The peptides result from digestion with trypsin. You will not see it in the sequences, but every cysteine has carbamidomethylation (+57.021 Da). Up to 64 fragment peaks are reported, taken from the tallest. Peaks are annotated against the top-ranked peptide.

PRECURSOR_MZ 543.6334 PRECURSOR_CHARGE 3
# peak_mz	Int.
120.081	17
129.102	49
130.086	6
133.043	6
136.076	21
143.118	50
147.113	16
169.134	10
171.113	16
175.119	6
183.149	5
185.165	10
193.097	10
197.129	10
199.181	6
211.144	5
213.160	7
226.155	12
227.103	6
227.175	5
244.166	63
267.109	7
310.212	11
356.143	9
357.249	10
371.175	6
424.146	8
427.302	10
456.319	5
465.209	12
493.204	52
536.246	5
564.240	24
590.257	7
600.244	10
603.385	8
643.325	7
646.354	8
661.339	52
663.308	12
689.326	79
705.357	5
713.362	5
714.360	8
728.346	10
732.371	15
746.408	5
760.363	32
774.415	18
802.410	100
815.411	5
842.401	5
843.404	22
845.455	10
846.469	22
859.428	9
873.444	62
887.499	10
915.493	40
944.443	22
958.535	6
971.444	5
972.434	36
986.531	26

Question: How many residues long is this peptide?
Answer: 14 residues long.

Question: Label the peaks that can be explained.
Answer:
  244.166 y2
  143.118 a2
  129.102 y1-H2O
  846.469 y7
  120.081 immonium F
  171.113 b2
  147.113 y1
  226.155 y2-H2O
  357.249 y3
  603.385 y5
  133.043 immonium C(cam)
  130.086 y1-NH3
  456.319 y4

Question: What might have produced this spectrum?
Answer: GIKPLCNDQFVIPK
Probability correct: 0.99

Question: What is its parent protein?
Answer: Glutamate--cysteine ligase (A0A3Q0KCJ1), residues 313 to 326.